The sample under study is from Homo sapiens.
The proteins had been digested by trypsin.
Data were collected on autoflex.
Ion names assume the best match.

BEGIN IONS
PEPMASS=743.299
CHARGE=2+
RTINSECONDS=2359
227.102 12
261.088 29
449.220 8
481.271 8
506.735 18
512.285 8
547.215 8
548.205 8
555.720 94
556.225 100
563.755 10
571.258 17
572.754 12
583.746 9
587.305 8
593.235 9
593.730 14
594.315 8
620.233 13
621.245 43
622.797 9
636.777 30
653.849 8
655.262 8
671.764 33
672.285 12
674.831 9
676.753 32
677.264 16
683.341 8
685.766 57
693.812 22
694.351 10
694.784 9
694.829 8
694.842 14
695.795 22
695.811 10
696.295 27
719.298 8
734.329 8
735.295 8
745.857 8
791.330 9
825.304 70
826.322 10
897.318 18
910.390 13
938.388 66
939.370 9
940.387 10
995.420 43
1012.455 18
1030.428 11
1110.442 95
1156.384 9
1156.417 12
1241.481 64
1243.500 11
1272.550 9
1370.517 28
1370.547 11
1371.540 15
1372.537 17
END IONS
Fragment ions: {"y5": 548.205, "y10": 1156.417, "b7": 825.304, "b8 +L": 938.388, "b9 +G": 995.420, "b10 +D": 1110.442, "b10^2+": 555.720, "b11 +M": 1241.481, "b11^2+": 621.245, "b12 +E": 1370.517, "b12^2+": 685.766, "y2-H2O": 227.102, "b9-H3PO4^2+": 449.220, "b10-H3PO4": 1012.455, "b10-H3PO4^2+": 506.735, "b10-NH3^2+": 547.215, "b12-H3PO4": 1272.550, "b12-H3PO4^2+": 636.777, "b12-H2O^2+": 676.753, "b12-NH3^2+": 677.264, "internal-ME": 261.088, "b10^2+ iso1": 556.225}
ID: TLDRS[+79.9663]GDLGDMEP
Confidence: 0.60
Alternative assignments: T[+79.9663]LDRSGDLGDMEP (prob. 0.35)
The site of the modification is ambiguous.
Protein: Catenin delta-1 (CTNND1, O60716) | Position in protein: 916-928